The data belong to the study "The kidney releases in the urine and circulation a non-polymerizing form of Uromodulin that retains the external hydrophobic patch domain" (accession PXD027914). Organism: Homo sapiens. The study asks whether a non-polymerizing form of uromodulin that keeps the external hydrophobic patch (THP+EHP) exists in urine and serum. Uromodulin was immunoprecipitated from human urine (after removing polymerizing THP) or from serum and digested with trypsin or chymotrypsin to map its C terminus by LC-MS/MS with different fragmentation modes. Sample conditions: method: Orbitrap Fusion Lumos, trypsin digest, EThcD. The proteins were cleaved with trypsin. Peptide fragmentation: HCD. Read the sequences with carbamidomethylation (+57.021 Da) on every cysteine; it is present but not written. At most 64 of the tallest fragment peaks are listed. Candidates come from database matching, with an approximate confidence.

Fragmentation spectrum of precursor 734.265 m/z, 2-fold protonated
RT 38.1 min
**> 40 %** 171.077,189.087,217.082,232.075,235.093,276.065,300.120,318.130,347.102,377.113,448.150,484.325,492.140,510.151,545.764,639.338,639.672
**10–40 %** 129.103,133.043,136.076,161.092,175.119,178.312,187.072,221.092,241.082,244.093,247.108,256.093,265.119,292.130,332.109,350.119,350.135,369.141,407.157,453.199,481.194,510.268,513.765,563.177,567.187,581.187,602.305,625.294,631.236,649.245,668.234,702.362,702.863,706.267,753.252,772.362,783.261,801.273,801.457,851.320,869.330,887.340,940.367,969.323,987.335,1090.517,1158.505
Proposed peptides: {"STEYGEGYACDTD": "99%"}
Modified residues: only the fixed ones | Bond coverage: 8 of 12 | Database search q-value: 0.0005 | Measured neutral mass: 1466.515 Da | Cleavage: one end was not made by the enzyme
Interpreted peaks:
235.093	y(2)
350.119	y(3)
510.151	y(4)
581.187	y(5)
801.273	y(7)
987.335	y(9)
189.087	b(2)
318.130	b(3)
481.194	b(4)
887.340	b(8)
217.082	y(2)-H2O
332.109	y(3)-H2O
492.140	y(4)-H2O
563.177	y(5)-H2O
783.261	y(7)-H2O
969.323	y(9)-H2O
171.077	b(2)-H2O
300.120	b(3)-H2O
649.245	b(6)-H2O
706.267	b(7)-H2O
869.330	b(8)-H2O
940.367	b(9)-H2O
161.092	a(2)
453.199	a(4)
187.072	GE internal
221.092	YG internal
232.075	AC internal
244.093	GEG internal
276.065	CD internal
292.130	GYA internal
347.102	ACD internal
350.135	EYG internal
377.113	CDT internal
407.157	YGEG internal
448.150	ACDT internal
133.043	C(cam) immonium
136.076	Y immonium